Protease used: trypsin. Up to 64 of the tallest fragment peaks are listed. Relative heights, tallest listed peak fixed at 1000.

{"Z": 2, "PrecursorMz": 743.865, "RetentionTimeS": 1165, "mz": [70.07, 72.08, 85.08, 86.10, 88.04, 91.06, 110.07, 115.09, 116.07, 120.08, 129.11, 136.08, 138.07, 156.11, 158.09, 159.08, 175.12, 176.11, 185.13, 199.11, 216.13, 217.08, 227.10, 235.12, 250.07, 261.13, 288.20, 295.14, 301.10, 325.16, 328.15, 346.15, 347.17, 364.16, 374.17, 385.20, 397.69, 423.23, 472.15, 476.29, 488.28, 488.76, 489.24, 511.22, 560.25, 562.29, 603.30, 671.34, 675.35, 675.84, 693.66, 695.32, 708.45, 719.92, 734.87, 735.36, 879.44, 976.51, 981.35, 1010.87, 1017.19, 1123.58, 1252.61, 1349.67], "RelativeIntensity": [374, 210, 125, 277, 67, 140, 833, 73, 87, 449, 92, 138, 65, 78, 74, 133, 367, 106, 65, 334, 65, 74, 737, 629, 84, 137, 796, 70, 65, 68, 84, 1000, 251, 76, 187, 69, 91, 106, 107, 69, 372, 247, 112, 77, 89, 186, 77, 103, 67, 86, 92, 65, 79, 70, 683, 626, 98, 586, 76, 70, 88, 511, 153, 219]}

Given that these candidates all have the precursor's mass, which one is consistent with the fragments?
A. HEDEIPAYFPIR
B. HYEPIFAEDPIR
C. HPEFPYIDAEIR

Option: C; peptide: HPEFPYIDAEIR.

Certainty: 0.99
Ion assignments:
175.12,y1
288.20,y2
488.28,y4
603.30,y5
879.44,y7
976.51,y8
488.76,y8^2+
1123.58,y9
562.29,y9^2+
1252.61,y10
1349.67,y11
675.35,y11^2+
235.12,b2
364.16,b3
511.22,b4
158.09,y1-NH3
346.15,b3-H2O
734.87,precursor-H2O^2+
735.36,precursor-NH3^2+
199.11,PE-CO internal
227.10,PE internal
374.17,PEF internal
70.07,P immonium
86.10,L/I immonium
88.04,D immonium
110.07,H immonium
120.08,F immonium
136.08,Y immonium
675.84,y11^2+ iso1